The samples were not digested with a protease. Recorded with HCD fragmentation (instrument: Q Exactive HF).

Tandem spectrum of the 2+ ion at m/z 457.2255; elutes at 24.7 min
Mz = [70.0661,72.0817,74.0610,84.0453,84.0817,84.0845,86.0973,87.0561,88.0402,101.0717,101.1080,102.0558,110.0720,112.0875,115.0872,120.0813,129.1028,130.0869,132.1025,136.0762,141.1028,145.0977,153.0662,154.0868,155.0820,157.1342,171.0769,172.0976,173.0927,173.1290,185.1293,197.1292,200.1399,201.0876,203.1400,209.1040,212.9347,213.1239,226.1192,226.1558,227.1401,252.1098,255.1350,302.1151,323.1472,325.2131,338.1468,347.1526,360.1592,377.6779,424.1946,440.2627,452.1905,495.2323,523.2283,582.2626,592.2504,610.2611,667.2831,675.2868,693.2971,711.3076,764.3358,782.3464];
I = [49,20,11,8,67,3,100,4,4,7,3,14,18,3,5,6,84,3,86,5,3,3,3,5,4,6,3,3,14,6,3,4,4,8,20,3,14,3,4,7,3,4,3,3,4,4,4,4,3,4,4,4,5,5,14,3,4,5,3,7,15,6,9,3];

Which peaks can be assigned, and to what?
{"imm. L/I": 86.0973, "y1": 132.1025, "y2": 203.1400, "imm. H": 110.0720, "b7-H2O": 693.2971, "imm. E": 102.0558, "a2": 173.0927, "b5": 523.2283, "imm. T": 74.0610, "b8-H2O": 764.3358, "imm. E-H2O": 84.0453, "b2": 201.0876, "b7": 711.3076, "a5": 495.2323, "b4": 452.1905, "b6": 610.2611, "internal NH": 252.1098, "b6-H2O": 592.2504, "b7-H2O(2+)": 347.1526, "imm. N": 87.0561, "internal NHA": 323.1472, "a4": 424.1946, "b8": 782.3464, "a6": 582.2626, "internal HA": 209.1040, "y2-H2O": 185.1293}

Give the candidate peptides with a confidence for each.
AENHASTAL
Assignment confidence: confident, 98%
Other possibilities: n/a

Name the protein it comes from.
Alsin (ALS2, Q96Q42), residues 268 to 276.

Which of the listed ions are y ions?
y1 and y2.

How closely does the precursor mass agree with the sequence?
m/z (calc) = 457.2223; error = +6.9 ppm.